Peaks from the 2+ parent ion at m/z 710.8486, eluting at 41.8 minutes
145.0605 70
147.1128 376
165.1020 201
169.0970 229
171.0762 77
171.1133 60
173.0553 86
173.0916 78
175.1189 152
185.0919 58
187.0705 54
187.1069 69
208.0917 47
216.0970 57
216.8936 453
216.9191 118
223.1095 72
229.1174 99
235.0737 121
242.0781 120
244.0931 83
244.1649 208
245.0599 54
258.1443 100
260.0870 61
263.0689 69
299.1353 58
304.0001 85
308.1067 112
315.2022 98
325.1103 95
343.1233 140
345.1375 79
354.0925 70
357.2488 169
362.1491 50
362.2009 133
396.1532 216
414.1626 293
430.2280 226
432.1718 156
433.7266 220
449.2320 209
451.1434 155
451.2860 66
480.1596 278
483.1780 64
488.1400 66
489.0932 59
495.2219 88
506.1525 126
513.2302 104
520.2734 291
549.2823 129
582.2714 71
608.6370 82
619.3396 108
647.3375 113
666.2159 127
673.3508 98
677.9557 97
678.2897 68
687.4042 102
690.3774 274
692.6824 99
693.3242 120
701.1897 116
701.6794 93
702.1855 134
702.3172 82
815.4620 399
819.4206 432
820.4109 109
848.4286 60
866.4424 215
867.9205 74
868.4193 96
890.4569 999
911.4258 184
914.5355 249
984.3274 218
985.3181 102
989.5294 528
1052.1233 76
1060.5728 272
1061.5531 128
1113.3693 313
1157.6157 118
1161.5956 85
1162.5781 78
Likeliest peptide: N(deam)GSTAVAEAVASSQK
How sure: 99%
Explained intensity: 36% | Cleavages seen: 12 of 14 | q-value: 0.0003 | Neutral mass: 1419.683 Da | Residues the ladder does not order: N1-G2, S13-Q14
Ion assignments:
m/z 145.06: a2
m/z 147.11: y1
m/z 173.06: b2
m/z 242.08: b3-18
m/z 258.14: y2-17
m/z 260.09: b3
m/z 343.12: b4-18
m/z 362.20: y3
m/z 414.16: b5-18
m/z 432.17: b5
m/z 449.23: y4
m/z 513.23: b6-18
m/z 520.27: y5
m/z 619.34: y6
m/z 673.35: y7-17
m/z 690.38: y7
m/z 819.42: y8
m/z 890.46: y9
m/z 989.53: y10
m/z 1060.57: y11

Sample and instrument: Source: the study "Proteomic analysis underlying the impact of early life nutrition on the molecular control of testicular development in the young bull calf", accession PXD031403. This sample is of Bos taurus origin. Protein cleavage by trypsin. Tandem mass spectra were obtained on Q Exactive by means of HCD fragmentation.